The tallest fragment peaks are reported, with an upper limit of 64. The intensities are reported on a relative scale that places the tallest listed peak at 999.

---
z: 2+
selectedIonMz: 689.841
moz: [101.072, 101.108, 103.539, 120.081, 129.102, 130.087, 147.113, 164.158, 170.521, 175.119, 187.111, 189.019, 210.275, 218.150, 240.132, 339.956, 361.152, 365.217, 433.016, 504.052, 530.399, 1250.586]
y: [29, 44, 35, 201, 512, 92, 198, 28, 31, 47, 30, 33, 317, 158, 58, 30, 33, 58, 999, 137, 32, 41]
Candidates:
1. KEQEWNAQFAK | 0.90
Monoisotopic mass: 1377.6677 Da
Explained intensity: 44%
Cleavages seen: 4 of 10
Observed mass: 1377.667 Da
Stretches of unproven order: E2-Q8
Peak identities: immonium Q 101.072; a1 101.108; immonium F 120.081; y1-H2O 129.102; y1-NH3 130.087; y1 147.113; y2 218.150; b2-H2O 240.132; y3 365.217; y10 1250.586

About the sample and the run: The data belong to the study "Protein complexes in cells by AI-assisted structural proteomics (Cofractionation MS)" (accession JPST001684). Sample source (organism): Bacillus subtilis subsp. subtilis str. 168. Conditions of this sample: strain: 168. Proteolytic enzyme: trypsin. These spectra were measured on Q Exactive.